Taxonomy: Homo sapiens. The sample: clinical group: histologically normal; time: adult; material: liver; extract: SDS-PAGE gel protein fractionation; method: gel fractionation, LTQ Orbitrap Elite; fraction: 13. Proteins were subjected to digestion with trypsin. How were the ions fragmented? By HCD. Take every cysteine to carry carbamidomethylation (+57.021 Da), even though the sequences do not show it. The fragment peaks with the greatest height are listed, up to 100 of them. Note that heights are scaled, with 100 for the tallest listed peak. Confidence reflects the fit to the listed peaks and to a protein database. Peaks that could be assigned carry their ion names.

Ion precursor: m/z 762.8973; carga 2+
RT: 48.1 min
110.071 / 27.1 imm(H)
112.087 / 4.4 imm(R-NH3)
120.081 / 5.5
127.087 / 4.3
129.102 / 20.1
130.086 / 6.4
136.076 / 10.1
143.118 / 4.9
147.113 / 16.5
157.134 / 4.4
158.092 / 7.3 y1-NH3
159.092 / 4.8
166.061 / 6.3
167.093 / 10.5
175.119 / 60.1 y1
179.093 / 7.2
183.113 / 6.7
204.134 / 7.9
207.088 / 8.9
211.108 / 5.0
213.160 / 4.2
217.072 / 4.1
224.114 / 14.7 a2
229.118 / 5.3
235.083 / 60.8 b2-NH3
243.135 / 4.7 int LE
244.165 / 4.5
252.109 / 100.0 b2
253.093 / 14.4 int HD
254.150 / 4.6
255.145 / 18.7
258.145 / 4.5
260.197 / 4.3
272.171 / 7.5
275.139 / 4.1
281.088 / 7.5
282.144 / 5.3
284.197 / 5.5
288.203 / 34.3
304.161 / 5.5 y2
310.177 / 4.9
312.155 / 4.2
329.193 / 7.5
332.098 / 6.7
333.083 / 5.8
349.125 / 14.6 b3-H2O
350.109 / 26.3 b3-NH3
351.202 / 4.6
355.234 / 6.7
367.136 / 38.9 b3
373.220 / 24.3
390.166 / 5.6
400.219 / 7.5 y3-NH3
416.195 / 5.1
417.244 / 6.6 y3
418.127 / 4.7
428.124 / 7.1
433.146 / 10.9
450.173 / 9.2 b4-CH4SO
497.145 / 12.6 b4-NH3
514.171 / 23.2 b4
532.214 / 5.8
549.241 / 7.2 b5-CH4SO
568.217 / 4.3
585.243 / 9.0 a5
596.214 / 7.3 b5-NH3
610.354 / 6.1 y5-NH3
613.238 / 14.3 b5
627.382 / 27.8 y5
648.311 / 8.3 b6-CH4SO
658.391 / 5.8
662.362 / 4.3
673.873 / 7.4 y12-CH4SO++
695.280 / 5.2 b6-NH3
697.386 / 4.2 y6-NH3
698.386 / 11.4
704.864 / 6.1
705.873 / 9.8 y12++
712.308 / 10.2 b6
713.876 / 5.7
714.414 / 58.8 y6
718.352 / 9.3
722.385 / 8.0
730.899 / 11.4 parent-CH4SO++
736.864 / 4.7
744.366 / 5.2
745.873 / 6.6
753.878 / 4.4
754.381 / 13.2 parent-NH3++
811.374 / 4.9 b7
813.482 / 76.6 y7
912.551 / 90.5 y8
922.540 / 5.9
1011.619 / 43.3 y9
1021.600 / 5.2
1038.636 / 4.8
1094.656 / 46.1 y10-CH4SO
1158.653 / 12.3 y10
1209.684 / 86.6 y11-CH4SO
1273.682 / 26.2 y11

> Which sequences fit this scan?
NHDM(ox)VVVSPILER
Assignment confidence: 0.99

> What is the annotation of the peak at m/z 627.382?
Identity of m/z 627.382: y5 - the last 5 residues (PILER), charge 1+.